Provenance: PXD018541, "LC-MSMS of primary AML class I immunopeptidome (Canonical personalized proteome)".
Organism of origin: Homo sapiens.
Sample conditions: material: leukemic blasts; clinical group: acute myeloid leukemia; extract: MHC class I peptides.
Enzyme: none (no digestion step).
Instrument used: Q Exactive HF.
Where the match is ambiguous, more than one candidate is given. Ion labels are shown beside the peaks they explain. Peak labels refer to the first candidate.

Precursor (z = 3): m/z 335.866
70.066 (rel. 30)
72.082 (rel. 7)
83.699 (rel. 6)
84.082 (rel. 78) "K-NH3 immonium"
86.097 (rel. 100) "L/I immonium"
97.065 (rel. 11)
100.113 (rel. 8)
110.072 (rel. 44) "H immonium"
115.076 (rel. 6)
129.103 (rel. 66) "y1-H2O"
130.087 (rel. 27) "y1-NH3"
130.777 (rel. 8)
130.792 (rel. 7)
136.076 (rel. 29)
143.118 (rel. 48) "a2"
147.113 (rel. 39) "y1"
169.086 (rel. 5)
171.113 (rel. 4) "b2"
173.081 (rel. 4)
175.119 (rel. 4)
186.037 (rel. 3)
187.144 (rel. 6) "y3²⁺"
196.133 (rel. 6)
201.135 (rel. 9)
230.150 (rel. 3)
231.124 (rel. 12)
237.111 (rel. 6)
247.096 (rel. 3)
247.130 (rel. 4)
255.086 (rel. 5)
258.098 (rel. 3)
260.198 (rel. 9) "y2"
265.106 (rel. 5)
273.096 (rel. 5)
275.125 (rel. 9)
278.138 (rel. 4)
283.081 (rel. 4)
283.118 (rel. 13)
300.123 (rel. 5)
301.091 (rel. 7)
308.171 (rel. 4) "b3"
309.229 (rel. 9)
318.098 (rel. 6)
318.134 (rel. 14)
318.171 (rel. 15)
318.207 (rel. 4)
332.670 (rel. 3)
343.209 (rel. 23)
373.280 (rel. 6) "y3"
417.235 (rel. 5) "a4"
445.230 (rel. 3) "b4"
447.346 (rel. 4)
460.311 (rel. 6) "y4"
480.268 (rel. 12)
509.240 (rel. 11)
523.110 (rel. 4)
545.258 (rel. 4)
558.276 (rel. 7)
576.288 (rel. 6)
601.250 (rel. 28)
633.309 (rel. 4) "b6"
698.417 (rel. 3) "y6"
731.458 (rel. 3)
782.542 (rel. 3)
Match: GLHHTSLLK, 99%
Backbone bonds with an ion: 7 of 8 | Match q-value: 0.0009 | Species: Homo sapiens | Neutral mass: 1004.576 Da